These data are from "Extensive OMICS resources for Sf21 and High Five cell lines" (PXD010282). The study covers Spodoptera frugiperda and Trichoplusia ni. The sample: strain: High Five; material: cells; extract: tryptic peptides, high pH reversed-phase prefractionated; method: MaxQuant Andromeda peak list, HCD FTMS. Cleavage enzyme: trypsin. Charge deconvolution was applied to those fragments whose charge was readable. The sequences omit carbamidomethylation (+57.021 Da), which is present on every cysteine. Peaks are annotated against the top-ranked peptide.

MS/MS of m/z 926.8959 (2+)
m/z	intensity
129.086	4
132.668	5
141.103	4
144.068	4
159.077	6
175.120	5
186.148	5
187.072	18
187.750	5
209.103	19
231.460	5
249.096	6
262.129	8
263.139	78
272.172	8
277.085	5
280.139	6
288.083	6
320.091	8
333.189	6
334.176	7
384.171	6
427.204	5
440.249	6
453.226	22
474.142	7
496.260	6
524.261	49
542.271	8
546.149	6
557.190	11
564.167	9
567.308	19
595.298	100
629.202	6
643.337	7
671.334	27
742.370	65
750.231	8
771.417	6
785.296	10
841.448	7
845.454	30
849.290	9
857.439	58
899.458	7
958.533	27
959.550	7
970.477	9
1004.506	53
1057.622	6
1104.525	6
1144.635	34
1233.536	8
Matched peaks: {"159.077": "a2", "187.072": "b2", "263.139": "y2", "280.139": "internal HAA", "288.083": "internal DGD", "320.091": "internal GDM[+15.9949]", "334.176": "y3", "453.226": "internal PAFH", "474.142": "b5", "524.261": "internal PAFHA", "542.271": "y5", "595.298": "internal PAFHAA", "750.231": "b7", "785.296": "b8-CH4SO", "849.290": "b8", "857.439": "y8", "1004.506": "y9"}
Likeliest peptide: GEDGDM[+15.9949]EVFPAFHAAPF
Probability correct: 99%
Modified residues: oxidation on M6 | Formula: C84H113N19O27S | Mass error: -0.1 ppm | Matched intensity: 53% | Backbone bonds with an ion: 8 of 16 | Taxon: Trichoplusia ni